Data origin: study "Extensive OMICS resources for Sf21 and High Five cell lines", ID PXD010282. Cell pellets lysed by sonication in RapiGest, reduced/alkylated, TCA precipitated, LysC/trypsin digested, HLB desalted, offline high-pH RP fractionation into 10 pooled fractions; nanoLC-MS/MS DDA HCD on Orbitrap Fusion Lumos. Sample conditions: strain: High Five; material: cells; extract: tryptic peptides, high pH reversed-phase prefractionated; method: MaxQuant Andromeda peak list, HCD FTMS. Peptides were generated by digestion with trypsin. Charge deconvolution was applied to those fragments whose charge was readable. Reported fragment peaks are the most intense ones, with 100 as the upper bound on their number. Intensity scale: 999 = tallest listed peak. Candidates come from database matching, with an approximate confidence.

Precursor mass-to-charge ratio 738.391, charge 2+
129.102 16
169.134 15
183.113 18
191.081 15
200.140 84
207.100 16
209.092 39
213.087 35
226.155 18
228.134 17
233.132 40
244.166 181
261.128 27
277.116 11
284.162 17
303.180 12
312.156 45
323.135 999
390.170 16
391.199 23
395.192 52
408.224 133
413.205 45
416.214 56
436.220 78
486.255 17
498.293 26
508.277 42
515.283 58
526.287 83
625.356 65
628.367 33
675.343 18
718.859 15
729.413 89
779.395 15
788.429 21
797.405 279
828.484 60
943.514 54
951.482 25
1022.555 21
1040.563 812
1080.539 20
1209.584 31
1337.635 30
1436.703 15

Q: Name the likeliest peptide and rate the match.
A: (pyro)-QPNLPDVTLVGDPK
Confidence: 99%

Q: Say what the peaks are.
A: 244.166 -> y2, 416.214 -> y4, 515.283 -> y5, 628.367 -> y6, 729.413 -> y7, 828.484 -> y8, 943.514 -> y9, 1040.563 -> y10, 209.092 -> b2, 323.135 -> b3, 436.220 -> b4, 129.102 -> y1-H2O, 226.155 -> y2-H2O, 1022.555 -> y10-H2O, 191.081 -> b2-H2O, 408.224 -> a4, 200.140 -> int(NL-CO), 213.087 -> int(PD), 228.134 -> int(NL), 312.156 -> int(PDV), 413.205 -> int(PDVT), 526.287 -> int(PDVTL), 625.356 -> int(PDVTLV)